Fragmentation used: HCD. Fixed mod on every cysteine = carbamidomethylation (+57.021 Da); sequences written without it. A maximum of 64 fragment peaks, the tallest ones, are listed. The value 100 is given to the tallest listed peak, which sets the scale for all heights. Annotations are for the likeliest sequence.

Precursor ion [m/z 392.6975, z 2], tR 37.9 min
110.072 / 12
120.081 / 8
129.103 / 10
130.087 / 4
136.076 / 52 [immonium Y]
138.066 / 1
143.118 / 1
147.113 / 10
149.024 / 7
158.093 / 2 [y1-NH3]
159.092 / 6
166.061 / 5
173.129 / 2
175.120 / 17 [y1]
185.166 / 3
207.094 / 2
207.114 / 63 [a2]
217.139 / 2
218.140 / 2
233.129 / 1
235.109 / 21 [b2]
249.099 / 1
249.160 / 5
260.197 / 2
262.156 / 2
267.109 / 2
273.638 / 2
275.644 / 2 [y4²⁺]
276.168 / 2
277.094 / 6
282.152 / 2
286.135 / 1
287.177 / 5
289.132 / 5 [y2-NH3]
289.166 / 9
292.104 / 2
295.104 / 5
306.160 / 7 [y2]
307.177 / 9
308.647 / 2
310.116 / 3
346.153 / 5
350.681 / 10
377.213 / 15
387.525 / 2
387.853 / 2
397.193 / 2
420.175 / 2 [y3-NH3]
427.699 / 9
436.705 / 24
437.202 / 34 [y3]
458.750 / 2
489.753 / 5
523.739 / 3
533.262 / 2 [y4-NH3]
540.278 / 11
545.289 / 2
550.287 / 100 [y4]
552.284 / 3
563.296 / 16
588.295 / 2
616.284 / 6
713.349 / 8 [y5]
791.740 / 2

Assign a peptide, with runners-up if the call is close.
- AYLMMR: confident, 99%